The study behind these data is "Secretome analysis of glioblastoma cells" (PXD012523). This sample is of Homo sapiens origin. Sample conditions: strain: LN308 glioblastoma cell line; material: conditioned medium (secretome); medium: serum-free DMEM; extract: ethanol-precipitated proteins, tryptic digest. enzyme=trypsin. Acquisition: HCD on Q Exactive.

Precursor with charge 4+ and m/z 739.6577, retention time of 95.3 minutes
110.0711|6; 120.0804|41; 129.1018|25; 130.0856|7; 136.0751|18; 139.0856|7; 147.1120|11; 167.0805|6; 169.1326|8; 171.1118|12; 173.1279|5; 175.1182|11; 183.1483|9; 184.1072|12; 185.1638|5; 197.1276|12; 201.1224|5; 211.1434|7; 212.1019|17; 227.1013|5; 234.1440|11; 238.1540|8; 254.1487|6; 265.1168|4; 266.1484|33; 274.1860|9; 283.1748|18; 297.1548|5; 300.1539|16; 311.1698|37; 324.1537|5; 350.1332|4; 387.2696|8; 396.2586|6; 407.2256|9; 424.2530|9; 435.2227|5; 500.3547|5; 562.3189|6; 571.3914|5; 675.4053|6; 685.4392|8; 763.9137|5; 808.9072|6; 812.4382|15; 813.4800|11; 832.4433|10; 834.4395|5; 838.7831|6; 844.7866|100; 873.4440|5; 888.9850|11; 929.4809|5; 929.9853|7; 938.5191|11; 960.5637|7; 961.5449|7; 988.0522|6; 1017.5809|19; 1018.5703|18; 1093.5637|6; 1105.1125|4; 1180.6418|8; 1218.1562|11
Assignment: [Carbamidomethyl]-GPVLPPESFVVLHRPNQDQILTNLSK
ID confidence: 70%
Competing matches: anything else - 30%
Neutral mass: 2954.602 Da
Fragment ions: 147.1120 is y1 +K | 234.1440 is y2 +S | 562.3189 is y5 +TNL | 675.4053 is y6 +L | 763.9137 is y13++ | 832.4433 is y14++ +H | 888.9850 is y15++ +L | 938.5191 is y16++ +V | 988.0522 is y17++ +V | 1105.1125 is y19++ +SF | 1218.1562 is y21++ +PE | 812.4382 is y21+++ | 844.7866 is y22+++ +P | 212.1019 is b2 +[Carbamidomethyl]-GP | 311.1698 is b3 +V | 424.2530 is b4 +L | 834.4395 is b8 | 129.1018 is y1-H2O | 130.0856 is y1-NH3 | 184.1072 is a2 | 283.1748 is a3 | 396.2586 is a4 | 169.1326 is internal PV-CO | 173.1279 is internal LS-CO | 183.1483 is internal LP-CO | 197.1276 is internal PV | 201.1224 is internal LS | 211.1434 is internal LP | 227.1013 is internal PE | 324.1537 is internal PPE | 110.0711 is immonium H | 120.0804 is immonium F